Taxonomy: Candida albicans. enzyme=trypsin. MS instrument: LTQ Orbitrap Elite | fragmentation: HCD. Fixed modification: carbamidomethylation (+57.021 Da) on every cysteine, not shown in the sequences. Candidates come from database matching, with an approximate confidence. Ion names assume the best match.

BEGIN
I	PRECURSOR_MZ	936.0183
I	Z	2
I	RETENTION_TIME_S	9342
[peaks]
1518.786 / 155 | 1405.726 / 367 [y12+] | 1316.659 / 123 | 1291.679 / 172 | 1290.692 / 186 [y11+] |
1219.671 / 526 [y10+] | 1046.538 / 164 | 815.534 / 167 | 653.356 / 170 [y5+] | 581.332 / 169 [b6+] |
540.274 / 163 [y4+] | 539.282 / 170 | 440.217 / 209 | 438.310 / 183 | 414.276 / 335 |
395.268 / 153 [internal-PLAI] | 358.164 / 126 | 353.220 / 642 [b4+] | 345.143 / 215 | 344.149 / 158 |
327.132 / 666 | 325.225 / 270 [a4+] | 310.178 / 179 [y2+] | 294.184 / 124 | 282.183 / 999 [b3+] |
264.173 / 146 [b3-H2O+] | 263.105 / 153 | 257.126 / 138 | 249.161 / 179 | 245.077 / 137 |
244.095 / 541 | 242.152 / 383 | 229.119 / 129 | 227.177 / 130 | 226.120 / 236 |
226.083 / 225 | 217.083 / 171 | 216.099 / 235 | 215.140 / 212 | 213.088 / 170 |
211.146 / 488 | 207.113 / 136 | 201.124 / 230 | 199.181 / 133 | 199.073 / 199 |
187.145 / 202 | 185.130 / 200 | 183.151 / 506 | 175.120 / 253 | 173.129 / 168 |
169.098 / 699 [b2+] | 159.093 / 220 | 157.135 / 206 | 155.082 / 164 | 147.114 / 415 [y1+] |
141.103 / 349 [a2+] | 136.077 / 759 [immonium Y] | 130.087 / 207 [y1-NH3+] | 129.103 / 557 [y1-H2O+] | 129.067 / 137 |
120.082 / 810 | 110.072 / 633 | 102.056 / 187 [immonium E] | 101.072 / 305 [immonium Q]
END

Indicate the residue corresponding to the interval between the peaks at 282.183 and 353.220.
The gap equals 71.037 and corresponds to alanine (A), which has a residue mass of 71.037.

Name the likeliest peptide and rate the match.
APLAIDAPLLQDLTEYK
Match probability: 99%

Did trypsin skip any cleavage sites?
No, none.

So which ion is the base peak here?
m/z 282.183 = b3+; the first 3 residues (APL), charge 1+.

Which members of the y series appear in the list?
y1, y2, y4, y5, y10, y11 and y12.